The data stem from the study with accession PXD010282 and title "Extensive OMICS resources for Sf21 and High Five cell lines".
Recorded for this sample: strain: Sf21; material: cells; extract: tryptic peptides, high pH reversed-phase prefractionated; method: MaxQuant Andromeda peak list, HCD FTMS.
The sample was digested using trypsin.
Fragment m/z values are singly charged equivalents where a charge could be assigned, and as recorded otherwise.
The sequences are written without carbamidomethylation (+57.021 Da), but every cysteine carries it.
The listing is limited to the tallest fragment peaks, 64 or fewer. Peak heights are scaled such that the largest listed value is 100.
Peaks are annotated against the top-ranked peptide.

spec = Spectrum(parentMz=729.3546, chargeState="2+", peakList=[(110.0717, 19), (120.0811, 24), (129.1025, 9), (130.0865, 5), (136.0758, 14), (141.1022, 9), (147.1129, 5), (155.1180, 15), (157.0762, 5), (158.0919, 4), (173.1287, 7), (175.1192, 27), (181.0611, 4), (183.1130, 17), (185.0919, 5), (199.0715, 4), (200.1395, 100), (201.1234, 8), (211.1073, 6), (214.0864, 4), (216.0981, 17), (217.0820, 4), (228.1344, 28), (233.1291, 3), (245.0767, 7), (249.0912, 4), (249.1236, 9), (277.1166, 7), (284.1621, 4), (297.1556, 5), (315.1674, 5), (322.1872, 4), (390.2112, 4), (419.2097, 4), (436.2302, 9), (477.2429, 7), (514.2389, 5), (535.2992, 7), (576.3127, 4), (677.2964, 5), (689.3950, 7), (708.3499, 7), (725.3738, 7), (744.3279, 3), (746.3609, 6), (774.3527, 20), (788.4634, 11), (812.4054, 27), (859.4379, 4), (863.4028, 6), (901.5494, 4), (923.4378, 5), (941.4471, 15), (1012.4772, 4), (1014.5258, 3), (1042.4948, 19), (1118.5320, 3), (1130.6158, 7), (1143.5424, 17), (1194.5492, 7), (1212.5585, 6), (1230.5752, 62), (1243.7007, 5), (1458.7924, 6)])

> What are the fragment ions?
120.0811 imm F
158.0919 y1-NH3
173.1287 int(IS-CO)
175.1192 y1
183.1130 int(IS-H2O)
199.0715 int(ES-H2O)
200.1395 a2
201.1234 int(IS)
211.1073 b2-NH3
217.0820 int(ES)
228.1344 b2
297.1556 b3-H2O
315.1674 b3
322.1872 y2
436.2302 y3
535.2992 y4
708.3499 y5-NH3
725.3738 y5
812.4054 y6
923.4378 y7-H2O
941.4471 y7
1042.4948 y8
1143.5424 y9
1212.5585 y10-H2O
1230.5752 y10

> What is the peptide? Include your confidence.
NISTTESW[Trp->Kynurenin]VNFR, 0.90

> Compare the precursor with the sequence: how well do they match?
From the calculated m/z, 729.3546, an error of 0.0 ppm follows.

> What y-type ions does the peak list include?
y1, y2, y3, y4, y5, y6, y7, y8, y9 and y10.